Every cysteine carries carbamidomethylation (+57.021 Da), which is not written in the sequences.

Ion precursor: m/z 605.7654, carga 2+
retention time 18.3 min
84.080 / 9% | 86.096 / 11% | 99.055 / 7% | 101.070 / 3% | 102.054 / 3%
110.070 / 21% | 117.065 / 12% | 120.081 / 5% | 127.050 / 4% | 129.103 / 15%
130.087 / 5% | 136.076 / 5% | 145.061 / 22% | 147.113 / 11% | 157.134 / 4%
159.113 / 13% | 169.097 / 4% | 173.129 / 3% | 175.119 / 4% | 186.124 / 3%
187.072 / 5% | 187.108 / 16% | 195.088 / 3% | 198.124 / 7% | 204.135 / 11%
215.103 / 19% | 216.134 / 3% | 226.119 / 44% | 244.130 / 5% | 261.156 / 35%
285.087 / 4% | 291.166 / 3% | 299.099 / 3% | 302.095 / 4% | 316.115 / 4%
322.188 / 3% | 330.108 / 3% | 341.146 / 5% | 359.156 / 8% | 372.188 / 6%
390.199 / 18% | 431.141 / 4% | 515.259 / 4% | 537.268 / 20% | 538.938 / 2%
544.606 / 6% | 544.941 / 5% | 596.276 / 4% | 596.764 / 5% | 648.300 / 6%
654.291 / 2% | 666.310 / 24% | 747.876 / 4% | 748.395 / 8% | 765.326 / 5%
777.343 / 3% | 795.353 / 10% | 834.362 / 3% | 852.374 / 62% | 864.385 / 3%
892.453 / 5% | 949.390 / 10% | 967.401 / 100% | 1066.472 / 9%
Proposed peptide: GSVDGEEFEGGK
Probability: 0.99
PTMs: none | Elemental formula: C50H75N13O22 | Calculated monoisotopic mass: 1209.5150 Da | Mass error: +1.1 ppm | Share of listed intensity explained: 78% | Protein match: Trigger factor (tig, Q7N0L2) | Position in protein: 170-181 | Precursor neutral mass: 1209.516 Da
Annotation: {"147.113": "y1 +K", "204.135": "y2 +G", "261.156": "y3 +G", "390.199": "y4 +E", "537.268": "y5 +F", "666.310": "y6 +E", "795.353": "y7 +E", "852.374": "y8 +G", "967.401": "y9 +D", "1066.472": "y10 +V", "145.061": "b2 +GS", "244.130": "b3 +V", "359.156": "b4 +D", "129.103": "y1-H2O", "130.087": "y1-NH3", "186.124": "y2-H2O", "187.108": "y2-NH3", "372.188": "y4-H2O", "648.300": "y6-H2O", "777.343": "y7-H2O", "834.362": "y8-H2O", "949.390": "y9-H2O", "127.050": "b2-H2O", "226.119": "b3-H2O", "341.146": "b4-H2O", "117.065": "a2", "216.134": "a3", "596.764": "parent-H2O^2+", "187.072": "internal-GE", "215.103": "internal-VD", "302.095": "internal-DGE", "316.115": "internal-GEE", "431.141": "internal-DGEE", "84.080": "immonium K-NH3", "102.054": "immonium E", "120.081": "immonium F"}

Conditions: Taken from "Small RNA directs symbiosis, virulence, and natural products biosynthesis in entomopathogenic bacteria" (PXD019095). The specimen is from Photorhabdus laumondii. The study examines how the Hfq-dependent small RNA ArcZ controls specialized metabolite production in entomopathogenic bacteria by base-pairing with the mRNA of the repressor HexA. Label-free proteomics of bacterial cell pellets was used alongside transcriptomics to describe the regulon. Digestion enzyme: trypsin. The instrument used was Q Exactive.